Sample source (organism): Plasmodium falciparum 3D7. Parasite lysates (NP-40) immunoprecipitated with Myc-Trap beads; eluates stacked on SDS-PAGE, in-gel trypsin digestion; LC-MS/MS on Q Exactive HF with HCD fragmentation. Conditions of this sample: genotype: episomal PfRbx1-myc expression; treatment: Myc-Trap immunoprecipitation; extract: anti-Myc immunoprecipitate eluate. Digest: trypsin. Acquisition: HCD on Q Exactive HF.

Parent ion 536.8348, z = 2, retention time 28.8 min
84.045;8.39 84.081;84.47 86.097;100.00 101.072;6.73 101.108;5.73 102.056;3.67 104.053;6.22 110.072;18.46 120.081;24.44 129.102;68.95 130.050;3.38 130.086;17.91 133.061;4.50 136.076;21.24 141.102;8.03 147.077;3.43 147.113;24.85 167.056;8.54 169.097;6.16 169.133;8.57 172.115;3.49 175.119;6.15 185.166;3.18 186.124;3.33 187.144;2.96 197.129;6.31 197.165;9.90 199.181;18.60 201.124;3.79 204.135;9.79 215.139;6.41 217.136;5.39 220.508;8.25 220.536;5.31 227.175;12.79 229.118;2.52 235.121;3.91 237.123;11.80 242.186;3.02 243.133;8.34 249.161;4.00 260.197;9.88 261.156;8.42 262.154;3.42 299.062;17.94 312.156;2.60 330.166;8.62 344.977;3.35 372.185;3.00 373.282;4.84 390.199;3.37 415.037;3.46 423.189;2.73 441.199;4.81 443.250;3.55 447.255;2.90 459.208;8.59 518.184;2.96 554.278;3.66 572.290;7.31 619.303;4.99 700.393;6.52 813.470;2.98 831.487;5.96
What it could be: {"ELSEIKLLK": 0.80, "KIELTDILK": 0.15}
Precursor neutral mass: 1071.655 Da
Interpreted peaks, assuming the first:
m/z 84.045: immonium E-H2O
m/z 84.081: immonium K-NH3
m/z 86.097: immonium L/I
m/z 101.108: immonium K
m/z 102.056: a1
m/z 129.102: y1-H2O
m/z 130.086: y1-NH3
m/z 147.113: y1
m/z 215.139: a2
m/z 242.186: y2-H2O
m/z 243.133: b2
m/z 260.197: y2
m/z 312.156: b3-H2O
m/z 330.166: b3
m/z 373.282: y3
m/z 441.199: b4-H2O
m/z 443.250: int LSEI
m/z 459.208: b4
m/z 554.278: b5-H2O
m/z 572.290: b5
m/z 700.393: b6
m/z 813.470: b7